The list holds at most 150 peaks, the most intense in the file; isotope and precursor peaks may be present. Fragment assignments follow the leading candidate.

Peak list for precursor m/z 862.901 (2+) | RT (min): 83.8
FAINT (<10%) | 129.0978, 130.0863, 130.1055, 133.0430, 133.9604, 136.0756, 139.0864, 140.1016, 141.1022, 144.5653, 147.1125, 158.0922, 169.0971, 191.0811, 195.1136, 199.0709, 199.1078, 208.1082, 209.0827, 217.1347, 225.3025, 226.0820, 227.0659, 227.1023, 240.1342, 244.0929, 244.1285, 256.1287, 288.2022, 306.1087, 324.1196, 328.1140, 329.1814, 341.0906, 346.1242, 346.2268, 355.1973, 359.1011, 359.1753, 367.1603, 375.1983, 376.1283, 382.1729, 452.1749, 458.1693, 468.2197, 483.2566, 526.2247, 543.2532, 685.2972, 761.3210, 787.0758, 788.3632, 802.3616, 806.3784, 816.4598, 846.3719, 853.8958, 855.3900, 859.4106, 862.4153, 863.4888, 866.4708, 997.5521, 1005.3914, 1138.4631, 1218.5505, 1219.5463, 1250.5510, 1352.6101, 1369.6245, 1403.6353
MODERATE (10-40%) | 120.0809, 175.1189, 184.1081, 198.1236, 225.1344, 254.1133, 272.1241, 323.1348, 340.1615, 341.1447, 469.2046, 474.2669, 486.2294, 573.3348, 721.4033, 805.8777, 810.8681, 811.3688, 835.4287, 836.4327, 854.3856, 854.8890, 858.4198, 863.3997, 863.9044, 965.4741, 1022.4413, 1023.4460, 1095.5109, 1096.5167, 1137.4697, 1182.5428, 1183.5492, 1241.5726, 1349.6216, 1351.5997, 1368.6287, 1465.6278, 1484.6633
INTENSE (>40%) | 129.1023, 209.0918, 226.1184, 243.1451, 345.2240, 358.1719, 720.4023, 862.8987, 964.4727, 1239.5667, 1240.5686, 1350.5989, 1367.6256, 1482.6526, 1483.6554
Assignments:
175.12: y1 +R
288.20: y2 +L
345.22: y3 +G
474.27: y4 +E
573.33: y5 +V
720.40: y6 +F
835.43: y7 +D
964.47: y8 +E
1095.51: y9 +M
1182.54: y10 +S
1239.57: y11 +G
1367.63: y12 +Q
1482.65: y13 +D
805.88: y14++ +K
243.15: b2 +NK
358.17: b3 +D
486.23: b4 +Q
543.25: b5 +G
761.32: b7 +SM
1005.39: b9 +ED
158.09: y1-NH3
1349.62: y12-H2O
1350.60: y12-NH3
1465.63: y13-NH3
225.13: b2-H2O
226.12: b2-NH3
340.16: b3-H2O
341.14: b3-NH3
468.22: b4-H2O
469.20: b4-NH3
526.22: b5-NH3
853.90: p-H2O++
854.39: p-NH3++
862.90: p++
244.09: internal DQ
244.13: internal KD
120.08: imm. F
346.23: y3 iso1
359.18: b3 iso1
721.40: y6 iso1
806.38: y14++ iso1
836.43: y7 iso1
854.89: p-NH3++ iso1
855.39: p-NH3++ iso2
863.40: p++ iso1
863.90: p++ iso2
965.47: y8 iso1
1096.52: y9 iso1
1183.55: y10 iso1
1240.57: y11 iso1
1241.57: y11 iso2
1351.60: y12-NH3 iso1
1352.61: y12-NH3 iso2
1368.63: y12 iso1
1369.62: y12 iso2
1483.66: y13 iso1
1484.66: y13 iso2
Possible sequences: {"NKDQGSMEDFVEGLR": "very high, 99%"}
PTMs: none
Elemental formula: C71H113N21O27S
Calculated monoisotopic mass: 1723.7835 Da
Share of listed intensity explained: 68%
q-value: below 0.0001
Protein match: EF-hand domain-containing protein (zgc:153867, A0A8P4KNU3)
Observed mass: 1723.787 Da
Residues whose order the peaks leave open: none

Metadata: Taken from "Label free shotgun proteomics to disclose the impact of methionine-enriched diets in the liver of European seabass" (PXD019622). Origin (species): Dicentrarchus labrax. The sample: material: liver; time: 85 days of feeding. The protease used was trypsin. Measured on Q Exactive.